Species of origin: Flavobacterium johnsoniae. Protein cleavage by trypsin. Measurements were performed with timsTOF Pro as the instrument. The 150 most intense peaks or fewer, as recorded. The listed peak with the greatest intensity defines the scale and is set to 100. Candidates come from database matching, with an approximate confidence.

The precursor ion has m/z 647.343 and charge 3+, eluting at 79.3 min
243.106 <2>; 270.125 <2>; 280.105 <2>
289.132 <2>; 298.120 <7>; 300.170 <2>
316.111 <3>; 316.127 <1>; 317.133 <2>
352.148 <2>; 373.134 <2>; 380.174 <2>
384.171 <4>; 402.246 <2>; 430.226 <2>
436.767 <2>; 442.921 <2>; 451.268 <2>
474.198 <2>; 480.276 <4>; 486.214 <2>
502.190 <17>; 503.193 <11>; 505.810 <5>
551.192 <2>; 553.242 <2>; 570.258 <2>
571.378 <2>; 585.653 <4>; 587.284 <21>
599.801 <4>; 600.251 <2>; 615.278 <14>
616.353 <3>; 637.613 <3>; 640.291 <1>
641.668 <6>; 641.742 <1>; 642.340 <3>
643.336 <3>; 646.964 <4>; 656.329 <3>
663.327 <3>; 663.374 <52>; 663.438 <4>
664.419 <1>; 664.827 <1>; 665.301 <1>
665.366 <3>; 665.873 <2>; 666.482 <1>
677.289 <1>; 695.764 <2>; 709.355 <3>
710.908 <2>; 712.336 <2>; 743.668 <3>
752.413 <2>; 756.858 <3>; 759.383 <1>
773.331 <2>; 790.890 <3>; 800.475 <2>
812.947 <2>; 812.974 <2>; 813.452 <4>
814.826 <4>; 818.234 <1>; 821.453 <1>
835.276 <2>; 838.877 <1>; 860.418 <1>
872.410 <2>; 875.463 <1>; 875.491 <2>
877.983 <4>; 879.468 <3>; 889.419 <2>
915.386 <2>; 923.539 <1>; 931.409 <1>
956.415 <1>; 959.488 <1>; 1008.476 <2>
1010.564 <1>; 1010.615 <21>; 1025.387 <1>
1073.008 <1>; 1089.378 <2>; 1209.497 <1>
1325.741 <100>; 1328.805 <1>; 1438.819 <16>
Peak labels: [(451.268, "y3"), (800.475, "y6"), (1010.615, "y8"), (505.810, "y8^2+"), (1325.741, "y11"), (663.374, "y11^2+"), (1438.819, "y12"), (812.947, "y13^2+"), (316.111, "b3"), (502.190, "b4"), (615.278, "b5"), (712.336, "b6"), (710.908, "y12-18^2+"), (474.198, "a4"), (587.284, "a5"), (641.668, "parent-17^3+"), (298.120, "int EW-18"), (300.170, "int WL"), (316.127, "int EW"), (663.327, "int PSMPLH"), (503.193, "b4 isotope"), (813.452, "y13^2+ isotope")]
Proposed sequence: GEEWLPSMPLHVLLYR
Estimated confidence: high
Close rivals: none found
Calculated monoisotopic mass: 1939.0026 Da | Matched intensity: 67% | Cleavages seen: 7 of 15 | Protein's organism: Flavobacterium johnsoniae | Precursor neutral mass: 1939.007 Da